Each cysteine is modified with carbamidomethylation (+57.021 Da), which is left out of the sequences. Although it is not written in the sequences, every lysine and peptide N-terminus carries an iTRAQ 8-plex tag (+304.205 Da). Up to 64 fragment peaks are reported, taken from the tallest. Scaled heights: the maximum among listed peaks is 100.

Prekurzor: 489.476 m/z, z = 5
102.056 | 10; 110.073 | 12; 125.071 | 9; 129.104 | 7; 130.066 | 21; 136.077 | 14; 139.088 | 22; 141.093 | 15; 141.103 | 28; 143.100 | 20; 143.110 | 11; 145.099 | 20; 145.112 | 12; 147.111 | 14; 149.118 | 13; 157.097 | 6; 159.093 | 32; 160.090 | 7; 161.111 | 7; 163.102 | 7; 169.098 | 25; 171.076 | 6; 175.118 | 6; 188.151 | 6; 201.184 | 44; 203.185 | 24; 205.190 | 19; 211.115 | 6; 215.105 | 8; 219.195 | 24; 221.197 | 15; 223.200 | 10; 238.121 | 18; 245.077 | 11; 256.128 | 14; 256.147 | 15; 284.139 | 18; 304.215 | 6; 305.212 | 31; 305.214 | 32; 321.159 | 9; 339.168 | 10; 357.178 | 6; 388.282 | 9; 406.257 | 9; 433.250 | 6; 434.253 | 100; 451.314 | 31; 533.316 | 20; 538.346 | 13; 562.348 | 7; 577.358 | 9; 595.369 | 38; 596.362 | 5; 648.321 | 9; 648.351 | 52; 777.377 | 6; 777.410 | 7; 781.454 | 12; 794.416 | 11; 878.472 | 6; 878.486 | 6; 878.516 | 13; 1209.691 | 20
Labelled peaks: 434.25 = b1, 648.35 = b3, 595.37 = y3, 159.09 = immonium W, 305.21 = intact tag, 451.31 = y1, 533.32 = b2, 1209.69 = b5, 256.13 = int(PAS), 538.35 = y2, 878.52 = y5, 781.45 = y4, 577.36 = y3-H2O, 406.26 = a1, 357.18 = int(PAST)
Plausible peptides:
#1 EVDEKPASTPWGSK, secure, 99%
Monoisotopic mass: 2442.3523 Da
Explained intensity: 39%
Backbone bonds with an ion: 9 of 13
Measured neutral mass: 2442.344 Da

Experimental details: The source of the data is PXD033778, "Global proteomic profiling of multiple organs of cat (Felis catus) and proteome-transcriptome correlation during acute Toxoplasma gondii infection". Species: Felis catus. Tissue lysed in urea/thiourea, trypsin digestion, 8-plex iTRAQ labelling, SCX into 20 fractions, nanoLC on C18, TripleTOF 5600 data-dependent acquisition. Recorded for this sample: time: 7 days post-infection. Digest: trypsin. For these measurements the instrument was TripleTOF 5600.